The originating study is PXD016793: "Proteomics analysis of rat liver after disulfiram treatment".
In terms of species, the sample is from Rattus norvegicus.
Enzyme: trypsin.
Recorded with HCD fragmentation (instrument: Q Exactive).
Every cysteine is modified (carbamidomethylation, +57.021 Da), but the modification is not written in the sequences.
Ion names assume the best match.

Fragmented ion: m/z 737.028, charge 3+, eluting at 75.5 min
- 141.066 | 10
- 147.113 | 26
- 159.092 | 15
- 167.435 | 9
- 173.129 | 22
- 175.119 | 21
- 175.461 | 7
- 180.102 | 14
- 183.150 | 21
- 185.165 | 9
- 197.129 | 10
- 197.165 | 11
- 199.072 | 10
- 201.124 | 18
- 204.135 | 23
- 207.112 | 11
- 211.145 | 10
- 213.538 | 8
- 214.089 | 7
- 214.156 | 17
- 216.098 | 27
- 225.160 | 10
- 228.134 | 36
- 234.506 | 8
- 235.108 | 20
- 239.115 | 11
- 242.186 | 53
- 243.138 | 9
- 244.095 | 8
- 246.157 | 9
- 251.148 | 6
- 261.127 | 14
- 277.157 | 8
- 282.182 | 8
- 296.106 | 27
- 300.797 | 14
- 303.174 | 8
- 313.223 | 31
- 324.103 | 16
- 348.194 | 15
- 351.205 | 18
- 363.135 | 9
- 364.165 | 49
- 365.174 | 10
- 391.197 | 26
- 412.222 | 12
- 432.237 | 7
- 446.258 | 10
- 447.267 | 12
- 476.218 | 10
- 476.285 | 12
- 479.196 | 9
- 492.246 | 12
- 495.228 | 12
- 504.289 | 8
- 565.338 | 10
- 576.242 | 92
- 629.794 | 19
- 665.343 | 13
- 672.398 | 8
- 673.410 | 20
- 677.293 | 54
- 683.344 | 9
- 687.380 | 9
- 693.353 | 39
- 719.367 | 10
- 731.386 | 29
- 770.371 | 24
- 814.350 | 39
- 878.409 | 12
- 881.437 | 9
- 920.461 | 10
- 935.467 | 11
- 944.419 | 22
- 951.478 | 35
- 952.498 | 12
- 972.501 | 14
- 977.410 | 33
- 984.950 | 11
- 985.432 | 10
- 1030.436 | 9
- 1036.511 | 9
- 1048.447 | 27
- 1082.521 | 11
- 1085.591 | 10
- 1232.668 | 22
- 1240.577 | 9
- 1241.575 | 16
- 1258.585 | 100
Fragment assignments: y1 147.113, y2 204.135, y3 364.165, y4 479.196, y5 576.242, y6 677.293, y7 814.350, y8 977.410, y9 1048.447, y11 1258.585, y11^2 629.794, b2 242.186, b3 313.223, b4 476.285, b7^2 412.222, b11 1232.668, y9-H2O 1030.436, y11-H2O 1240.577, b2-NH3 225.160, internal-PL-CO 183.150, internal-AY-CO 207.112, internal-PL 211.145, internal-SQ 216.098, internal-AY 235.108, internal-HT 239.115, internal-LM[Oxidation] 261.127, internal-PLA 282.182, internal-M[Oxidation]SQ 363.135, internal-LM[Oxidation]SQ 476.218, internal-AYLM[Oxidation] 495.228
Top hit: LKAYLM[Oxidation]SQPLAYHTPDCGK (very strong, 99%)
Modifications: oxidation on M6; Elemental formula: C98H153N25O29S2; Theoretical neutral mass: 2208.0707 Da; Explained intensity: 49%; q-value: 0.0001; Observed mass: 2208.062 Da; Stretches of unproven order: L1-K2, L5-S7, P9-L10